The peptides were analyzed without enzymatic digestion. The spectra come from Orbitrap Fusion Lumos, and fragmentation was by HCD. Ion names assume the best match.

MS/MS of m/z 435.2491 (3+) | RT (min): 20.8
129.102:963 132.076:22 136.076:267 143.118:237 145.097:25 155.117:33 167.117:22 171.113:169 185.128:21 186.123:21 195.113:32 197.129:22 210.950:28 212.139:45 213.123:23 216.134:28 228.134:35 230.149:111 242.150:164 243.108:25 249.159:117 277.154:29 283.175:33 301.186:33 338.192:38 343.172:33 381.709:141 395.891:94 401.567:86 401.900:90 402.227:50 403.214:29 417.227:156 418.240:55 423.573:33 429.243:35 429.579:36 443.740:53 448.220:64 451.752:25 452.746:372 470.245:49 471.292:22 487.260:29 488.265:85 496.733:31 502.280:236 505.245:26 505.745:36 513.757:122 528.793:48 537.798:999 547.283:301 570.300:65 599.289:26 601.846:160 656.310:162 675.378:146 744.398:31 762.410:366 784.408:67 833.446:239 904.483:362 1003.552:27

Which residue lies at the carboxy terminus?
V = valine.

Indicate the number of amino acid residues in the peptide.
Number of residues: 13.

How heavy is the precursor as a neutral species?
1302.725 Da, from (m/z − 1.00728) × 3.

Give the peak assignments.
418.24 → y4
547.28 → y5
675.38 → y6
338.19 → y6++
762.41 → y7
381.71 → y7++
833.45 → y8
417.23 → y8++
904.48 → y9
452.75 → y9++
1003.55 → y10
502.28 → y10++
537.80 → y11++
601.85 → y12++
401.57 → y12+++
230.15 → b2
301.19 → b3
471.29 → b5
744.40 → y7-H2O
443.74 → y9-H2O++
528.79 → y11-H2O++
212.14 → b2-H2O
213.12 → b2-NH3
283.18 → b3-H2O
429.24 → parent-H2O+++
143.12 → internal AV-CO
171.11 → internal AV
216.13 → internal SK
242.15 → internal AVA
401.90 → y12+++ M+1
429.58 → parent-H2O+++ M+1

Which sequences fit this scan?
1. TKAVAASKERSGV: 0.99